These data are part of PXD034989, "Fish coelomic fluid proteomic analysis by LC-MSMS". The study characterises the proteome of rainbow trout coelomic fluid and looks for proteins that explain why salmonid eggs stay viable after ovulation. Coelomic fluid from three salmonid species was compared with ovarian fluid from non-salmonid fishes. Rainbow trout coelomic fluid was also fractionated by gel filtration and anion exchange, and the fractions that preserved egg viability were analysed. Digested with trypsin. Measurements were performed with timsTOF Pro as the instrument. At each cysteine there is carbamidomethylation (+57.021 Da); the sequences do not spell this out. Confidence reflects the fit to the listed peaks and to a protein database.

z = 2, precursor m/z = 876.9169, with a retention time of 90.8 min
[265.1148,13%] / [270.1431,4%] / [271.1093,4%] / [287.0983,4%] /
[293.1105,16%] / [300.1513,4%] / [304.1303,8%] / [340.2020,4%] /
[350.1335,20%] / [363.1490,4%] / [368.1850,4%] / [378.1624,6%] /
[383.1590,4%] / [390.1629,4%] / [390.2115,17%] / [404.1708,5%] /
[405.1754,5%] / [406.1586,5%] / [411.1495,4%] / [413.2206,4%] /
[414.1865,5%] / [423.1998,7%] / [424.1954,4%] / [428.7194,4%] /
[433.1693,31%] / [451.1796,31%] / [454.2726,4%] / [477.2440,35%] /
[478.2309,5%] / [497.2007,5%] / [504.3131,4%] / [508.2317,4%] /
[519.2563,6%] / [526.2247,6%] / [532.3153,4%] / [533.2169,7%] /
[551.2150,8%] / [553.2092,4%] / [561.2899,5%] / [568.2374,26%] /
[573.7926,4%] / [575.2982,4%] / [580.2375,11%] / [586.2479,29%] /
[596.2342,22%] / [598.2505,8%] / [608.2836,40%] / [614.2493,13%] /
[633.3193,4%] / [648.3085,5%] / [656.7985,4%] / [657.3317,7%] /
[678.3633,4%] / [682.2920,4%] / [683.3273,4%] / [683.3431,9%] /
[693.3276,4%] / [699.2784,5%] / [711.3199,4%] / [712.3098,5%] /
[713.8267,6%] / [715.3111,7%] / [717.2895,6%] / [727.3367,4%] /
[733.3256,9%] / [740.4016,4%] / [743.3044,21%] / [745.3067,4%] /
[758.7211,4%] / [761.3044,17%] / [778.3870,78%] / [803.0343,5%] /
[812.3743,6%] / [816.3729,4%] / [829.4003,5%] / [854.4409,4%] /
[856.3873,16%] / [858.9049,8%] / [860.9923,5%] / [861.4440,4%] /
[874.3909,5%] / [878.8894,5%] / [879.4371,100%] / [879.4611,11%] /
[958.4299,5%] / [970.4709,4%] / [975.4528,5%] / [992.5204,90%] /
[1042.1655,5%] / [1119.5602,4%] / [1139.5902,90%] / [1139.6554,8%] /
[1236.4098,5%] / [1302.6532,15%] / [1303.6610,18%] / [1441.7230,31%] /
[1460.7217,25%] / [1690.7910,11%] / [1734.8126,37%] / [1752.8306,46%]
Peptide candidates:
1. YEGTYFLTGIMSWGK (prob. 99%)
Modified residues: none; Formula: C83H117N17O23S; Monoisotopic mass: 1751.8229 Da; Precursor mass error: -2.1 ppm; Order not shown by the fragments: Y1-E2, G9-I10, W13-K15
Assigned peaks: {"y3 +WGK": 390.2115, "y4 +S": 477.2440, "y5 +M": 608.2836, "y7 +GI": 778.3870, "y8 +T": 879.4371, "y9 +L": 992.5204, "y10 +F": 1139.5902, "y11 +Y": 1302.6532, "y13 +GT": 1460.7217, "b2 +YE": 293.1105, "b3 +G": 350.1335, "b4 +T": 451.1796, "b5 +Y": 614.2493, "b6 +F": 761.3044, "b7 +L": 874.3909, "b8 +T": 975.4528, "y10-18(2+)": 561.2899, "b4-18": 433.1693, "b5-18": 596.2342, "b6-18": 743.3044, "b7-18": 856.3873, "a2": 265.1148, "a5": 586.2479, "precursor": 1752.8306, "y11 isotope": 1303.6610}